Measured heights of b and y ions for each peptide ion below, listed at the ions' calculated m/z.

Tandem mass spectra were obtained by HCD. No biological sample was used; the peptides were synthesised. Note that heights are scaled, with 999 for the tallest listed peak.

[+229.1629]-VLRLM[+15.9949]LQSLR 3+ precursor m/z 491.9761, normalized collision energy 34
[175.119,999] "y1", [252.150,20] "y4²⁺", [288.203,80] "y2", [299.716,300] "b3²⁺",
[308.692,30] "y5²⁺", [329.239,150] "b1", [356.258,40] "b4²⁺", [375.235,250] "y3",
[382.210,20] "y6²⁺", [429.775,70] "b5²⁺", [438.752,30] "y7²⁺", [442.323,130] "b2",
[486.317,420] "b6²⁺", [503.294,390] "y4", [550.347,160] "b7²⁺", [573.345,50] "y9²⁺",
[593.863,370] "b8²⁺", [616.378,220] "y5", [650.405,160] "b9²⁺", [763.413,30] "y6",
[876.497,20] "y7"

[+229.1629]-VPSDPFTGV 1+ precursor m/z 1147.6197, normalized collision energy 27
[329.239,280] "b1", [426.291,10] "b2", [513.323,30] "b3", [520.277,100] "y5",
[628.350,999] "b4", [635.304,20] "y6", [725.403,10] "b5", [819.388,440] "y8",
[872.472,60] "b6", [973.519,50] "b7", [1030.541,30] "b8"

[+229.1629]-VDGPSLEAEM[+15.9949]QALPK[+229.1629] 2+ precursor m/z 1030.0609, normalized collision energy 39
[329.239,130] "b1", [376.276,130] "y1", [444.266,500] "b2", [473.328,999] "y2",
[501.287,80] "b3", [586.413,80] "y3", [598.340,20] "b4", [657.450,30] "y4",
[685.372,80] "b5", [785.508,10] "y5", [798.456,70] "b6", [927.498,120] "b7",
[998.536,130] "b8", [1127.578,70] "b9"

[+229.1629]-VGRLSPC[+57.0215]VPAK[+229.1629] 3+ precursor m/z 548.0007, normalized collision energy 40
[271.684,120] "b3²⁺", [272.686,230] "y3²⁺", [322.221,10] "y4²⁺", [328.226,20] "b4²⁺",
[329.239,50] "b1", [371.742,80] "b5²⁺", [376.276,360] "y1", [420.269,20] "b6²⁺",
[447.313,250] "y2", [450.762,20] "y6²⁺", [500.284,360] "b7²⁺", [544.366,999] "y3",
[549.818,120] "b8²⁺", [550.820,10] "y8²⁺", [598.345,30] "b9²⁺", [633.863,30] "b10²⁺",
[657.382,30] "y10²⁺", [803.465,20] "y5", [900.517,40] "y6", [987.549,10] "y7",
[999.561,30] "b7", [1098.629,50] "b8", [1100.634,10] "y8"

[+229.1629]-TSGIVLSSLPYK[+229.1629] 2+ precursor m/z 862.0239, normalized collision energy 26
[331.218,120] "b1", [376.276,170] "y1", [418.250,80] "b2", [475.271,80] "b3",
[539.339,20] "y2", [588.355,310] "b4", [636.392,999] "y3", [687.424,340] "b5",
[749.476,150] "y4", [800.508,310] "b6", [836.508,170] "y5", [887.540,180] "b7",
[923.540,330] "y6", [974.572,170] "b8", [1036.624,270] "y7", [1087.656,360] "b9",
[1135.692,230] "y8", [1184.709,10] "b10", [1248.776,30] "y9", [1305.798,60] "y10",
[1347.772,60] "b11", [1392.830,90] "y11"

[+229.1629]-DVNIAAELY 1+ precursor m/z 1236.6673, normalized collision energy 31
[345.197,240] "b1", [444.266,230] "b2", [558.308,899] "b3", [671.393,789] "b4",
[742.430,919] "b5", [813.467,629] "b6", [942.509,999] "b7", [1055.593,350] "b8"

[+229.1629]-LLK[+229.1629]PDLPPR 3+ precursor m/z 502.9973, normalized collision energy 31
[175.119,50] "y1", [272.172,10] "y2", [343.254,30] "b1", [369.224,40] "y3",
[407.302,120] "b3²⁺", [456.338,20] "b2", [482.309,549] "y4", [513.342,999] "b5²⁺",
[526.327,30] "y7²⁺", [569.884,220] "b6²⁺", [582.869,50] "y8²⁺", [618.410,40] "b7²⁺",
[666.936,30] "b8²⁺", [694.388,60] "y6"